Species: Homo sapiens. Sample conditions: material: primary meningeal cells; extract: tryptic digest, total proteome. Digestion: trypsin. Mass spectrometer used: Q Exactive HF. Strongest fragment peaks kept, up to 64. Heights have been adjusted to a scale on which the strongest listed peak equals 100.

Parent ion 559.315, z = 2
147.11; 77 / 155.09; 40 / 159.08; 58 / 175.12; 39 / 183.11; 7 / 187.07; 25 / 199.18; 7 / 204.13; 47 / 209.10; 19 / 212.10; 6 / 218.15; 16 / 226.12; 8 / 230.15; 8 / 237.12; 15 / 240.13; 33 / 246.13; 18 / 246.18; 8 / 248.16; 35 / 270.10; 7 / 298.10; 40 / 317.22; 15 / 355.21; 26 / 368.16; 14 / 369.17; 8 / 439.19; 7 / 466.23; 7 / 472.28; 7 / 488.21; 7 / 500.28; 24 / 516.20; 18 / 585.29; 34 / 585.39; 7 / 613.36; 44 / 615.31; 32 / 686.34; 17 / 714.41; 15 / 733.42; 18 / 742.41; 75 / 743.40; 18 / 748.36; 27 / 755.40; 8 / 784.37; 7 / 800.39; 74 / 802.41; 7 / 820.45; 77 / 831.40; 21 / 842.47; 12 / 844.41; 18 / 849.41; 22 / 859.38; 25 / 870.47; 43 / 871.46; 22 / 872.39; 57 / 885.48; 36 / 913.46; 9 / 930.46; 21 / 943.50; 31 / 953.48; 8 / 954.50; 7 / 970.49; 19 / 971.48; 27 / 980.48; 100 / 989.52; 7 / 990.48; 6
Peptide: TRELIEQTK 0.98
Elemental formula: C47H84N14O17
Cleavages seen: 5 of 8
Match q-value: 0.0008
Protein match: Thimet oligopeptidase (THOP1, P52888)
Location: 37-45
Organism: Homo sapiens
Measured neutral mass: 1116.615 Da
Assigned peaks:
147.11; 77 y1 / 155.09; 40 unassigned / 159.08; 58 unassigned / 175.12; 39 unassigned / 183.11; 7 unassigned / 187.07; 25 unassigned / 199.18; 7 unassigned / 204.13; 47 unassigned / 209.10; 19 unassigned / 212.10; 6 unassigned / 218.15; 16 unassigned / 226.12; 8 unassigned / 230.15; 8 y2-H2O / 237.12; 15 unassigned / 240.13; 33 unassigned / 246.13; 18 unassigned / 246.18; 8 unassigned / 248.16; 35 y2 / 270.10; 7 unassigned / 298.10; 40 unassigned / 317.22; 15 unassigned / 355.21; 26 unassigned / 368.16; 14 unassigned / 369.17; 8 unassigned / 439.19; 7 unassigned / 466.23; 7 unassigned / 472.28; 7 a4 / 488.21; 7 unassigned / 500.28; 24 b4 / 516.20; 18 unassigned / 585.29; 34 unassigned / 585.39; 7 unassigned / 613.36; 44 b5 / 615.31; 32 unassigned / 686.34; 17 unassigned / 714.41; 15 y6-NH3 / 733.42; 18 unassigned / 742.41; 75 b6 / 743.40; 18 unassigned / 748.36; 27 unassigned / 755.40; 8 unassigned / 784.37; 7 unassigned / 800.39; 74 unassigned / 802.41; 7 unassigned / 820.45; 77 unassigned / 831.40; 21 unassigned / 842.47; 12 y7-H2O / 844.41; 18 unassigned / 849.41; 22 unassigned / 859.38; 25 unassigned / 870.47; 43 b7 / 871.46; 22 unassigned / 872.39; 57 unassigned / 885.48; 36 unassigned / 913.46; 9 unassigned / 930.46; 21 unassigned / 943.50; 31 unassigned / 953.48; 8 unassigned / 954.50; 7 b8-NH3 / 970.49; 19 unassigned / 971.48; 27 unassigned / 980.48; 100 unassigned / 989.52; 7 unassigned / 990.48; 6 unassigned